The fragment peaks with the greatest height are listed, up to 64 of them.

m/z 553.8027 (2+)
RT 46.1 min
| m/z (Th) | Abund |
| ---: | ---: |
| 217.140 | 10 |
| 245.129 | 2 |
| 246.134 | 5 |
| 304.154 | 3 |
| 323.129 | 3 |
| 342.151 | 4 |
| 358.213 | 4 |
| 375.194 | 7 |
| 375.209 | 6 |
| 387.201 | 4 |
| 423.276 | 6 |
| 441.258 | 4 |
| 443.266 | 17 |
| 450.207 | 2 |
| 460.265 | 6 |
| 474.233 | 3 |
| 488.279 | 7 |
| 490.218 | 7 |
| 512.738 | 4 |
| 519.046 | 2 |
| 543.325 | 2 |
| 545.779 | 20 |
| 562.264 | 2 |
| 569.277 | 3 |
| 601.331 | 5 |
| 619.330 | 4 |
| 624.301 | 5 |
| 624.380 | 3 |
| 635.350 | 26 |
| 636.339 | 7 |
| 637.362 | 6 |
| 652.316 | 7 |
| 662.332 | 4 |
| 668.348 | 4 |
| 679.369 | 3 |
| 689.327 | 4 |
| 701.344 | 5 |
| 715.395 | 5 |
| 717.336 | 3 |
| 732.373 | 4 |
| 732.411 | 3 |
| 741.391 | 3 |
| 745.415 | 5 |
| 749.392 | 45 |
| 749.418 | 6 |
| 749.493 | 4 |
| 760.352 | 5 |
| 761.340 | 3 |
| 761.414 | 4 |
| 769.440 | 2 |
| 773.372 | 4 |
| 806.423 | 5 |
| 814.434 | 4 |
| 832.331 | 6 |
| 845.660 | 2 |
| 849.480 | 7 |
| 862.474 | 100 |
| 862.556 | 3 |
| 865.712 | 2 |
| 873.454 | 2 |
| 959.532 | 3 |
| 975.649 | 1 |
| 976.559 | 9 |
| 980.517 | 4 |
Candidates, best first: {"MILNFIAER": "confident"}
Molecular formula: C50H83N13O13S
Calculated monoisotopic mass: 1105.5954 Da
Precursor mass error: -4.1 ppm
Backbone bonds with an ion: 5 of 8
Protein: Acyl-CoA dehydrogenase (CCNA_02413, A0A0H3CC12)
Location: 371-379
Taxon: Caulobacter vibrioides
Peptide ends: one end was not made by the enzyme
Marked peaks:
mz,ion
862.474,y7
749.392,y6
635.350,y5
217.140,a2
488.279,y4
375.194,y3
715.395,b6-NH3
732.373,y6-NH3
619.330,b5
358.213,b3
732.411,b6
245.129,b2

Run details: Sampled organism(s): Caulobacter vibrioides NA1000. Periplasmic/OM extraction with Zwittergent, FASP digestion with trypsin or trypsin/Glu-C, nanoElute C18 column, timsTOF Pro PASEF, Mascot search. Recorded for this sample: strain: NA1000; medium: PYE. The proteins were cleaved with trypsin. Acquired on timsTOF Pro.